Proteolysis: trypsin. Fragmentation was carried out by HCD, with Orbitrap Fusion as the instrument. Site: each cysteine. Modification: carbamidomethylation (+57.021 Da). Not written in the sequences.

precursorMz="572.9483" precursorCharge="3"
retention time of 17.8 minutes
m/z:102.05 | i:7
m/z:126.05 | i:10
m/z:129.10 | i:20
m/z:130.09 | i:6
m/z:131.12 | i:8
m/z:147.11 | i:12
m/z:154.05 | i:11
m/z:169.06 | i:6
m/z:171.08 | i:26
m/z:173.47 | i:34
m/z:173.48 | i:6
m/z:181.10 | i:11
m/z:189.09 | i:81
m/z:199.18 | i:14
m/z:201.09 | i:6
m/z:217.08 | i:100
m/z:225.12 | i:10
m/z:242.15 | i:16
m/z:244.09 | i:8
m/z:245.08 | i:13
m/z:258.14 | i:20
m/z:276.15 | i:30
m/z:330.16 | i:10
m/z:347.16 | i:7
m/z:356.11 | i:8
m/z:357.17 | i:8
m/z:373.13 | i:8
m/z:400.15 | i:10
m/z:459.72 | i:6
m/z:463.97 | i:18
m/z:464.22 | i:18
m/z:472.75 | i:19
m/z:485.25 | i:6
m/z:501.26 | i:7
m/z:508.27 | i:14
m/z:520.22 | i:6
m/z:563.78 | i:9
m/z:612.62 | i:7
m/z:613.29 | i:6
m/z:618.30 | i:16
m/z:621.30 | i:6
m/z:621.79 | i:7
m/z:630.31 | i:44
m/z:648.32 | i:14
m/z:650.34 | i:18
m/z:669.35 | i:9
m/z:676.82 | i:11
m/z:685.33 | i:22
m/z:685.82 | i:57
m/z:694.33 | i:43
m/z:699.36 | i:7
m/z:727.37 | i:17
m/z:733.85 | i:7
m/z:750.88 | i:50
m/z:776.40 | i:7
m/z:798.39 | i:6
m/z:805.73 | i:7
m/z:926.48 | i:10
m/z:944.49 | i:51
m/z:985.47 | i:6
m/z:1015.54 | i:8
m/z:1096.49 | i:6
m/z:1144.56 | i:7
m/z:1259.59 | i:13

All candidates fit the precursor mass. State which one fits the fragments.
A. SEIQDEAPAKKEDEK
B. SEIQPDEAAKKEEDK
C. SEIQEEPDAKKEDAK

A (SEIQDEAPAKKEDEK). b and y ions matched to peaks: 15 for A, 10 for B and 8 for C.

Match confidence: 99%
Explained peaks:
b2	217.08
a2	189.09
y12-NH3++	685.82
y8	944.49
y13++	750.88
y11++	630.31
y12++	694.33
y2	276.15
y12-H2O++	685.33
y2-H2O	258.14
y1-H2O	129.10
y8++	472.75
internal-IQ	242.15
y5	648.32
y9++	508.27
y11	1259.59
internal-DE	245.08
y1	147.11
b3	330.16
y8-H2O	926.48
internal-PAKKED	669.35
y10-H2O++	563.78
internal-QD	244.09
internal-IQD	357.17
y9	1015.54
internal-QDE	373.13
imm E	102.05
y11-NH3++	621.79
y6	776.40
internal-KKED	501.26
y11-H2O++	621.30
y4	520.22
y1-NH3	130.09
internal-EA	201.09